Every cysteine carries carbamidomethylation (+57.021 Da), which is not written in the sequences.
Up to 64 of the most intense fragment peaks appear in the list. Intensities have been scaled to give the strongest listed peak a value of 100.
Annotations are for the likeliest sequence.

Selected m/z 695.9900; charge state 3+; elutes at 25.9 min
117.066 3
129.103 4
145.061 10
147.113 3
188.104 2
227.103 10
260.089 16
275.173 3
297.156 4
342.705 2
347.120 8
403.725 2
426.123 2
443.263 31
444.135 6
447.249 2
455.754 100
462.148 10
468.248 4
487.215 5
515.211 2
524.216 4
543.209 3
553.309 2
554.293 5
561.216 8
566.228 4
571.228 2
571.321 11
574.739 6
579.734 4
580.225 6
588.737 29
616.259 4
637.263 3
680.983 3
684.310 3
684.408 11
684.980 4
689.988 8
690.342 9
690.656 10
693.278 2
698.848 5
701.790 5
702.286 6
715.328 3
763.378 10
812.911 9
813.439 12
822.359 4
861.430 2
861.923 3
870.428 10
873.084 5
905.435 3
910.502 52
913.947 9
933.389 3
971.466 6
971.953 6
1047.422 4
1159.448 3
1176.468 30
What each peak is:
ion	m/z
y1+	147.11
y2+	275.17
y4+	443.26
y5+	571.32
y6+	684.41
y6++	342.71
y8+	910.50
y8++	455.75
y13++	763.38
y14++	812.91
y15++	870.43
y16++	913.95
y17++	971.47
b2+	145.06
b3+	260.09
b4+	347.12
b5+	462.15
b6+	561.22
b9+	933.39
b10+	1047.42
b10++	524.22
b11+	1176.47
b11++	588.74
b12++	637.26
b13++	701.79
b15++	822.36
y1-H2O+	129.10
y5-NH3+	554.29
y12-NH3++	690.34
y15-H2O++	861.43
y15-NH3++	861.92
y16-NH3++	905.44
b5-H2O+	444.14
b6-H2O+	543.21
b10-H2O++	515.21
b11-NH3+	1159.45
b11-H2O++	579.73
b11-NH3++	580.23
b13-NH3++	693.28
a2+	117.07
parent-H2O+++	689.99
internal EP	227.10
internal QPA	297.16
internal PEIQ	468.25
internal EKDN	487.22
b13++ 13C	702.29
Likeliest peptide: SGDSDVEKDNEPEIQPAQK
Probability correct: 99%
Elemental formula: C85H136N24O37
Calculated monoisotopic mass: 2084.9498 Da
Precursor error: -0.8 ppm
Intensity explained: 87%
Protein match: PiggyBac transposable element-derived protein 1 (PGBD1, Q96JS3)
Species: Homo sapiens
Residues whose order the peaks leave open: S1-G2, E7-D9, P16-A17

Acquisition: The sample was sourced from Homo sapiens. The peptide ions were fragmented by HCD.